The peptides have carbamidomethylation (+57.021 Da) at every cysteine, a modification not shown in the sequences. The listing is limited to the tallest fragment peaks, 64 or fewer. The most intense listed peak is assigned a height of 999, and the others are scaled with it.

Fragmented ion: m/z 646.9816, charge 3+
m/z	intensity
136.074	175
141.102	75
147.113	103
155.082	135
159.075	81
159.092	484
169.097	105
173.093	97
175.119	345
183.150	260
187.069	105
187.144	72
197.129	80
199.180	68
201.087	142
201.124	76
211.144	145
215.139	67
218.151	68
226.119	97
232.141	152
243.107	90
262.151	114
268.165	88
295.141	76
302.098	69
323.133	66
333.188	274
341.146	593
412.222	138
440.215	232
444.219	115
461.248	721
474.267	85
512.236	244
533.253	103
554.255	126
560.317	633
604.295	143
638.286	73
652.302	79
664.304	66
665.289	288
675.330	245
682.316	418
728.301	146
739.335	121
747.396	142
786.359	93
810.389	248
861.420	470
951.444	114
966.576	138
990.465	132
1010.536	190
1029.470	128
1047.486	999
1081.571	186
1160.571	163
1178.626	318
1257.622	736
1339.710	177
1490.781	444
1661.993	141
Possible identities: {"GANPGADVPIGEDWVQASR": "99%"}
Mods: none | Chemical formula: C83H127N25O29 | Monoisotopic mass: 1937.9232 Da | Precursor mass error: -0.1 ppm | Bonds covered: 12 of 18 | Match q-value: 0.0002 | Measured neutral mass: 1937.923 Da | Residues the ladder does not order: G1-A2, P4-V8, D13-W14
Interpreted peaks: internal-PG at 155.082, internal-AS at 159.075, imm. W at 159.092, y1 at 175.119, internal-PI-CO at 183.150, internal-AD at 187.069, internal-VP at 197.129, internal-PI at 211.144, internal-PGA at 226.119, b3 at 243.107, y2 at 262.151, internal-PIG at 268.165, internal-GED at 302.098, b4-NH3 at 323.133, y3 at 333.188, internal-PGAD at 341.146, internal-PGADV at 440.215, y4-NH3 at 444.219, y4 at 461.248, internal-PIGED at 512.236, y5 at 560.317, y17^3 at 604.295, b8-H2O at 664.304, b8-NH3 at 665.289, b8 at 682.316, y7 at 861.420, y8 at 990.465, y9-H2O at 1029.470, y9 at 1047.486, y10 at 1160.571, y11 at 1257.622

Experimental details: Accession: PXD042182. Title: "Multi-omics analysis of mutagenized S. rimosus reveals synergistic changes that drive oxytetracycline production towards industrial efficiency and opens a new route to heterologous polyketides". In terms of species, the sample is from Streptomyces rimosus subsp. rimosus. Sample details: material: cells. Cleaved with trypsin. Measurements were performed with Q Exactive HF as the instrument. Processing: isotope clusters collapsed and converted to charge 1; other peaks left as measured.